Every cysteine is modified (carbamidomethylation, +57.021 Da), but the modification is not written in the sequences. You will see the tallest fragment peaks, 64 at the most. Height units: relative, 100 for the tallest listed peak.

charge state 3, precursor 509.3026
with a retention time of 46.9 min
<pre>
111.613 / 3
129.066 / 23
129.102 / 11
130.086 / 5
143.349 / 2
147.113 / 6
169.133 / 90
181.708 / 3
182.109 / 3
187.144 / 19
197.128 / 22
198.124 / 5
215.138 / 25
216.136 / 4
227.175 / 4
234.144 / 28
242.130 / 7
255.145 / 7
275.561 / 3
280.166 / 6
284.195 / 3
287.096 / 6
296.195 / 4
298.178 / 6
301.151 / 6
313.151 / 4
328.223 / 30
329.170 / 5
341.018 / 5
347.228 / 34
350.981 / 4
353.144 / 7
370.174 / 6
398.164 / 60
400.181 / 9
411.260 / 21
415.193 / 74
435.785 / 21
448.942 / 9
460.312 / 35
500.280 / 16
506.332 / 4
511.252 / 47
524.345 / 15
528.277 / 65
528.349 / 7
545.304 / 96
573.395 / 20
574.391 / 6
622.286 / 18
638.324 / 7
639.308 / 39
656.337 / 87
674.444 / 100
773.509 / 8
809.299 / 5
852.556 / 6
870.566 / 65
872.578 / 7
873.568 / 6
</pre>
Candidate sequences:
#1 KGDNLQPVTLILSK - 99%
Elemental formula: C68H120N18O21
Mass error: -1.0 ppm
Matched intensity: 80%
Observed mass: 1524.886 Da
Peak annotations:
129.102	y(1)-H2O
130.086	y(1)-NH3
147.113	y(1)
169.133	int. PV-CO
187.144	int. TL-CO
197.128	int. PV
215.138	int. TL
216.136	y(2)-H2O
227.175	int. LI
234.144	y(2)
280.166	int. PVT-H2O
287.096	int. GDN
298.178	int. PVT
301.151	b(3)
328.223	int. TLI
347.228	y(3)
398.164	b(4)-NH3
400.181	int. GDNL
411.260	int. PVTL
415.193	b(4)
435.785	y(8)++
460.312	y(4)
500.280	a(5)
511.252	b(5)-NH3
524.345	int. PVTLI
528.277	b(5)
573.395	y(5)
638.324	b(6)-H2O
639.308	b(6)-NH3
656.337	b(6)
674.444	y(6)
773.509	y(7)
852.556	y(8)-H2O
870.566	y(8)

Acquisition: The sample analysed here came from Homo sapiens. Proteolysis was carried out with trypsin. Which fragmentation method? HCD.